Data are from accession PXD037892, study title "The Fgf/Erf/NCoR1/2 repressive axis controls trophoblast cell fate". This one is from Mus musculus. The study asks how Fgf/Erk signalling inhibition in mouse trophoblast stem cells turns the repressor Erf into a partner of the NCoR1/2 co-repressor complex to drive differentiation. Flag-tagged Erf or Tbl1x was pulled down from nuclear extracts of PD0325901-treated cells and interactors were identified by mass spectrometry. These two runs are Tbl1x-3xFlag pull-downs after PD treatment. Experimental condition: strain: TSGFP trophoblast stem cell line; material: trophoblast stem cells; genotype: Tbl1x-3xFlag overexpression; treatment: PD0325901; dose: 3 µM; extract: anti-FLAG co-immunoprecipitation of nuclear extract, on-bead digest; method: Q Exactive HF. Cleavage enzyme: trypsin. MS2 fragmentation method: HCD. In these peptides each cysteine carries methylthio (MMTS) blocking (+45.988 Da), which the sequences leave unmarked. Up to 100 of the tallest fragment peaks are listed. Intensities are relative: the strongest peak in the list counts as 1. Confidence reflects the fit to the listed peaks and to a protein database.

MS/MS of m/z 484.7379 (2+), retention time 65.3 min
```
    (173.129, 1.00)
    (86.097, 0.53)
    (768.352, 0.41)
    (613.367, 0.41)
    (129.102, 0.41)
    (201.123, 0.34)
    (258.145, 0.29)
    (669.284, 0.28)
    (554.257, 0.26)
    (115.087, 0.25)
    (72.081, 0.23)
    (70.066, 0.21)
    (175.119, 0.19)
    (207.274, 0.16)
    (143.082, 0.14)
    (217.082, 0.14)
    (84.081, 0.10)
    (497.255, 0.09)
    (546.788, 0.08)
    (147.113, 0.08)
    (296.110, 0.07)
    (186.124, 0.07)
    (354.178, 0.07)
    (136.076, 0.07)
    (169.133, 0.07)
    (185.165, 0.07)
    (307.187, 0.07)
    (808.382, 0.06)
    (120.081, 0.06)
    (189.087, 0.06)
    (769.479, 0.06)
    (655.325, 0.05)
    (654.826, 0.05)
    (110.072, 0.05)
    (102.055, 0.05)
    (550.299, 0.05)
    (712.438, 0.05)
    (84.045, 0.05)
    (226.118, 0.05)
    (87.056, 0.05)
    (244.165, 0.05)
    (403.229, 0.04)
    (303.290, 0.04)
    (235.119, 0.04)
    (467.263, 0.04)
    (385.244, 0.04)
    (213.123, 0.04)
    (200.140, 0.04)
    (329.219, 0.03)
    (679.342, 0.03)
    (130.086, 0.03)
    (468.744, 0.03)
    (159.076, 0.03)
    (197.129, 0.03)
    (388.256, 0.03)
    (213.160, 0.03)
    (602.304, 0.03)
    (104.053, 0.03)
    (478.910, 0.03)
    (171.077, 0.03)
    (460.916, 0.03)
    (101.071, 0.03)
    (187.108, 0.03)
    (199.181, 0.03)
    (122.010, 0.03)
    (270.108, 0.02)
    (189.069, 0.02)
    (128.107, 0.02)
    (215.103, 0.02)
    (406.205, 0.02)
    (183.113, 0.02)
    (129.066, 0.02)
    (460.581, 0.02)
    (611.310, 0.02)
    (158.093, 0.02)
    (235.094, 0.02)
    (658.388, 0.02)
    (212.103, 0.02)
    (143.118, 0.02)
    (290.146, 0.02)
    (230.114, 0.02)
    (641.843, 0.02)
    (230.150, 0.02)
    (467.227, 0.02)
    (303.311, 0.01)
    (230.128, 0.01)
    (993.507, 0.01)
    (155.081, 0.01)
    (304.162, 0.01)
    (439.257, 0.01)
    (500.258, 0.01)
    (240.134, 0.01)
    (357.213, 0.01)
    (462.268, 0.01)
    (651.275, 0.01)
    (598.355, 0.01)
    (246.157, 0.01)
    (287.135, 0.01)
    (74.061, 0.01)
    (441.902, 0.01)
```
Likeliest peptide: SIVDSYER
Confidence in the match: 99%
Modifications: none | Matched intensity: 45% | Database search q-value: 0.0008 | Protein: Eukaryotic translation initiation factor 3 subunit F (Eif3f, Q9DCH4) | Organism: Mus musculus | Cleavage: one end was not made by the enzyme
Fragment ions:
* 72.08 = immonium V
* 84.05 = immonium E-H2O
* 86.10 = immonium L/I
* 102.06 = immonium E
* 136.08 = immonium Y
* 158.09 = y1-NH3
* 173.13 = a2
* 175.12 = y1
* 183.11 = b2-H2O
* 185.17 = int IV-CO
* 187.11 = int VD-CO
* 201.12 = b2
* 213.16 = int IV
* 215.10 = int VD
* 287.14 = y2-NH3
* 304.16 = y2
* 467.23 = y3
* 554.26 = y4
* 651.28 = y5-H2O
* 669.28 = y5
* 768.35 = y6